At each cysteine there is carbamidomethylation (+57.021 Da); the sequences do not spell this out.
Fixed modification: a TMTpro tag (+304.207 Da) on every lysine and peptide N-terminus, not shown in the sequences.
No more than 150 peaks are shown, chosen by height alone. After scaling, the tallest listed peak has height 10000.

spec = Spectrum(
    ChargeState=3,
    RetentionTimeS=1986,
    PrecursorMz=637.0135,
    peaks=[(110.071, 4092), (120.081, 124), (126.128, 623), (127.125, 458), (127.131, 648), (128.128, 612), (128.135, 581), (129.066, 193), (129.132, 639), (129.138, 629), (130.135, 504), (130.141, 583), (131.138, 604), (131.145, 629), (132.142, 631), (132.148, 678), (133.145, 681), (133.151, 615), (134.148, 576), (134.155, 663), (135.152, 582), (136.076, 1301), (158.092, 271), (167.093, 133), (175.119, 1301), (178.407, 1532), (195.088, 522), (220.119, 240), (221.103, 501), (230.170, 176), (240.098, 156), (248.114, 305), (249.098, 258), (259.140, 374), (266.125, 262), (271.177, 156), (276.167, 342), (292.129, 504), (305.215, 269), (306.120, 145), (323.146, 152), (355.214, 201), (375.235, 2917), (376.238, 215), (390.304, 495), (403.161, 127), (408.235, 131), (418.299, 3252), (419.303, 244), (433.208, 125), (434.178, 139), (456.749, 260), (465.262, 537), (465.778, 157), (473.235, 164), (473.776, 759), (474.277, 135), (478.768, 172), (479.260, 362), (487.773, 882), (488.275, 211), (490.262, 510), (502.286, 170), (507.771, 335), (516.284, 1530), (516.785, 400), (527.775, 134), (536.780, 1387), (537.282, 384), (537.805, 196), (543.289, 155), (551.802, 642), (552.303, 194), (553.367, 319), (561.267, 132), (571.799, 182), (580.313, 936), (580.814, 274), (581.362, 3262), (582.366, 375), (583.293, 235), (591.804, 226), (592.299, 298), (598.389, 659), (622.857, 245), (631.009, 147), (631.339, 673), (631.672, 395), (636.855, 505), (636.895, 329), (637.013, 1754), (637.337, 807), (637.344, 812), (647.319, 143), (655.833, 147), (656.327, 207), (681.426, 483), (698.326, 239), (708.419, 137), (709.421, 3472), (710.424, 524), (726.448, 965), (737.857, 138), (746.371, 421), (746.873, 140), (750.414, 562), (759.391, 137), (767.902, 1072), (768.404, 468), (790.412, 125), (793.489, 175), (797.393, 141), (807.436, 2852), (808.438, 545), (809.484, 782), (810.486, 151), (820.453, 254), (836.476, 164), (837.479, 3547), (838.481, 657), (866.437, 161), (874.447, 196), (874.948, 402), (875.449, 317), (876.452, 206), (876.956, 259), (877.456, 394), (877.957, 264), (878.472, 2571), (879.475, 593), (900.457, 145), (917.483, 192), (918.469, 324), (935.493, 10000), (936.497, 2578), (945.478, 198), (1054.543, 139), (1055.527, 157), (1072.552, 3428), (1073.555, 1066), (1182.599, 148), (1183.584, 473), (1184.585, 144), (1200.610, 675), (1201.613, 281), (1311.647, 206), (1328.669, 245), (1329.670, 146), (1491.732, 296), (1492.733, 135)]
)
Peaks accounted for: 175.12: y1 +R; 276.17: y2 +T; 375.24: y3 +V; 490.26: y4 +D; 750.41: y6 +LF; 807.44: y7 +G; 878.47: y8 +A; 935.49: y9 +G; 1072.55: y10 +H; 536.78: y10^2; 1200.61: y11 +Q; 1328.67: y12 +Q; 1491.73: y13 +Y; 746.37: y13^2; 418.30: b1 +L; 581.36: b2 +Y; 709.42: b3 +Q; 837.48: b4 +Q; 487.77: b5^2 +H; 516.28: b6^2 +G; 551.80: b7^2 +A; 580.31: b8^2 +G; 767.90: b11^2 +LFD; 158.09: y1-17; 259.14: y2-17; 473.24: y4-17; 790.41: y7-17; 917.48: y9-18; 918.47: y9-17; 1054.54: y10-18; 1055.53: y10-17; 527.78: y10-18^2; 1182.60: y11-18; 1183.58: y11-17; 591.80: y11-18^2; 592.30: y11-17^2; 1311.65: y12-17; 655.83: y12-18^2; 656.33: y12-17^2; 737.86: y13-17^2; 820.45: b4-17; 478.77: b5-18^2; 479.26: b5-17^2; 507.77: b6-17^2; 543.29: b7-17^2; 571.80: b8-17^2; 759.39: b11-17^2; 390.30: a1; 553.37: a2; 681.43: a3; 809.48: a4; 631.01: parent-18^3; 631.34: parent-17^3; 637.01: parent^3; 129.07: internal GA; 167.09: internal HG-28; 195.09: internal HG; 266.13: internal QH; 292.13: internal YQ; 323.15: internal QHG; 433.21: internal GLFD; 110.07: imm. H; 120.08: imm. F; 136.08: imm. Y; 305.22: cleaved tag; 126.13: tag reporter; 127.13: tag reporter; 127.13: tag reporter; 128.13: tag reporter; 128.14: tag reporter; 129.13: tag reporter; 129.14: tag reporter; 130.14: tag reporter; 130.14: tag reporter; 131.14: tag reporter; 131.15: tag reporter; 132.14: tag reporter; 132.15: tag reporter; 133.15: tag reporter; 133.15: tag reporter; 134.15: tag reporter; 134.16: tag reporter; 135.15: tag reporter; 376.24: y3 M+1; 419.30: b1 M+1; 488.28: b5^2 M+1; 516.79: b6^2 M+1; 537.28: y10^2 M+1; 552.30: b7^2 M+1; 580.81: b8^2 M+1; 582.37: b2 M+1; 631.67: parent-17^3 M+1; 637.34: parent^3 M+1; 710.42: b3 M+1; 746.87: y13^2 M+1; 768.40: b11^2 M+1; 808.44: y7 M+1; 810.49: a4 M+1; 838.48: b4 M+1; 879.48: y8 M+1; 936.50: y9 M+1; 1073.56: y10 M+1; 1184.59: y11-17 M+1; 1201.61: y11 M+1; 1329.67: y12 M+1; 1492.73: y13 M+1
Candidate peptides: {"LYQQHGAGLFDVTR": 0.99}
Mods: only the fixed ones | Calculated mass: 1908.0178 Da | Error: +0.4 ppm | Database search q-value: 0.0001 | Protein: Tripeptidyl-peptidase 1 (TPP1, O14773) | Position in protein: 507-520 | Species: Homo sapiens

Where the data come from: The biological source of the sample is Homo sapiens. The sample was digested using trypsin. Data were collected with HCD fragmentation on Orbitrap Fusion Lumos.